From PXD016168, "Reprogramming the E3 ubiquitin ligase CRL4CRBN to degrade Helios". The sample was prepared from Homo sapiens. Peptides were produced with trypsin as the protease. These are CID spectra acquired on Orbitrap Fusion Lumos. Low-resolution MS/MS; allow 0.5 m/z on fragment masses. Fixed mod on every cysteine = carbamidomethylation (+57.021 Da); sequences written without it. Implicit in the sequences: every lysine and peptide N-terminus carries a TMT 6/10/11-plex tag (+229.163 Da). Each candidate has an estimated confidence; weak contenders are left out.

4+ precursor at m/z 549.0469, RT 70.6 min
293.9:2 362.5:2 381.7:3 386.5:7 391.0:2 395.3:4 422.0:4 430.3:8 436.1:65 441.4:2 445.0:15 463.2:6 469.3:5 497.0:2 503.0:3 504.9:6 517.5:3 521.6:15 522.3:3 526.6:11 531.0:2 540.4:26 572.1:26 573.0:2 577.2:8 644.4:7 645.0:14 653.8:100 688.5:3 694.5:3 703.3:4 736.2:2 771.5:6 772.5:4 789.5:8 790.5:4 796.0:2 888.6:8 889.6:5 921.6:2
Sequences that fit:
#1 VTEETVYTCTGHPLK - 99%
Modifications: only the fixed ones | Elemental formula: C91[13C]8H159N21[15N]2O30S | Calculated monoisotopic mass: 2192.1553 Da | Bond coverage: 7 of 14 | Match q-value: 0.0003 | From protein: Replication factor C subunit 5 (RFC5, P40937) | Position in protein: 230-244 | Neutral mass: 2192.158 Da | Residues the ladder does not order: V1-T2, C9-G11, H12-K15
Peak annotations: y4^2+ 362.5 | y7^2+ 521.6 | y8^2+ 572.1 | y9^2+ 653.8 | y9^3+ 436.1 | b2 430.3 | b4 688.5 | b5 789.5 | b6 888.6 | b6^2+ 445.0 | b7^2+ 526.6 | b5-18 771.5 | b5-18 13C 772.5 | b5 13C 790.5 | b6 13C 889.6